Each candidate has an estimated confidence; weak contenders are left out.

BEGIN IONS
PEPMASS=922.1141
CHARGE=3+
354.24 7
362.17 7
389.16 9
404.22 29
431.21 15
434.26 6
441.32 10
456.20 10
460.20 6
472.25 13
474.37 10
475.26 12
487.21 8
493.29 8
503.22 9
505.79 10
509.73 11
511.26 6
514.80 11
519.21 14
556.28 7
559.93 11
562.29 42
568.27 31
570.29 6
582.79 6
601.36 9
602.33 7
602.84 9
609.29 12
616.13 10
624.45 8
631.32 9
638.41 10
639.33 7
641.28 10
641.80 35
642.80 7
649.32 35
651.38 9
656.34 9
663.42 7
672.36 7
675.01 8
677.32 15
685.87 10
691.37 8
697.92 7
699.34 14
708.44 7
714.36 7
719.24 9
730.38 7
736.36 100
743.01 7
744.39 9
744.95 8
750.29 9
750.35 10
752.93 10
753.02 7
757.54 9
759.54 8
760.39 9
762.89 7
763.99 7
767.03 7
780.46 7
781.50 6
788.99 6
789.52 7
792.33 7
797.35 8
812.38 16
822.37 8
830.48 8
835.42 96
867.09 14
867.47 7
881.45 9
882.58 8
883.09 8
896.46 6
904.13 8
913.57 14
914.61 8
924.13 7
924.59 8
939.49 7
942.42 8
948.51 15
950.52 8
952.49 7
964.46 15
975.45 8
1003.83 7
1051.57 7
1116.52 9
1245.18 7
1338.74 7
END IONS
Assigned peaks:
ion	m/z
y3	404.22
MWL internal	431.21
y4	475.26
y5	562.29
y6	649.32
y7	736.36
b7	792.33
y8	835.42
y9	948.51
b11-H2O	1116.52
First choice: GPMMDFLATAVFAFMWLVSSSAWAK (0.90)
Modifications: none
Molecular formula: C131H190N28O32S3
Cleavages seen: 8 of 24
Protein: Synaptophysin (Syp, P07825)
Location: 133-157
Order not fixed by the main ion series: G1-L7, A8-W16, W23-K25

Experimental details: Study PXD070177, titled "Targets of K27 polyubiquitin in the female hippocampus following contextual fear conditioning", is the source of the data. This one is from Rattus norvegicus. Conditions of this sample: strain: Sprague-Dawley; material: dorsal hippocampus CA1; extract: K27 polyubiquitin immunoprecipitation; sex: female. For digestion, trypsin was used. Note that the instrument was Bruker Daltonics timsTOF series.